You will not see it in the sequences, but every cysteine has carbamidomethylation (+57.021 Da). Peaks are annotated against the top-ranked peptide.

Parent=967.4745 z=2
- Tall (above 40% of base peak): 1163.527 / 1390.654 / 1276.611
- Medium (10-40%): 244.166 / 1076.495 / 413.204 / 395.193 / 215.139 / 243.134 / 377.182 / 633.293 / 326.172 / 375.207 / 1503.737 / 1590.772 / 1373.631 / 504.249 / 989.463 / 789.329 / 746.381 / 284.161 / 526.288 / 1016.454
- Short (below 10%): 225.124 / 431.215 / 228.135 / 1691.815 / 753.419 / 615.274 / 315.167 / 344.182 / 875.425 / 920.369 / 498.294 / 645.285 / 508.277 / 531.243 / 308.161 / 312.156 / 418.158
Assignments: 215.139 [a2] | 225.124 [b2-H2O] | 228.135 [IN internal] | 243.134 [b2] | 244.166 [y2] | 315.167 [SIN internal] | 326.172 [b3-H2O] | 344.182 [b3] | 375.207 [y3] | 413.204 [b4-H2O] | 418.158 [SSNE internal] | 431.215 [b4] | 504.249 [y4] | 526.288 [b5-H2O] | 633.293 [y5] | 746.381 [y6] | 753.419 [b7-H2O] | 875.425 [y7] | 989.463 [y8] | 1076.495 [y9] | 1163.527 [y10] | 1276.611 [y11] | 1373.631 [y12-NH3] | 1390.654 [y12] | 1503.737 [y13] | 1590.772 [y14] | 1691.815 [y15]
Leading candidate: ELTSINLSSNEIEEMPK
How sure: 99%
Mods: none | Molecular formula: C81H136N20O32S | Explained intensity: 81% | Source protein: Leucine-rich repeat-containing protein 47-like (LOC113495731, A0A7E5VQ37) | Position in protein: 112-128 | Organism: Trichoplusia ni | Observed mass: 1932.934 Da

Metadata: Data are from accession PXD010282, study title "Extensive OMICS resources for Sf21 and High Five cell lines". The study covers Spodoptera frugiperda and Trichoplusia ni. Cleavage enzyme: trypsin. Charge deconvolution was applied to those fragments whose charge was readable.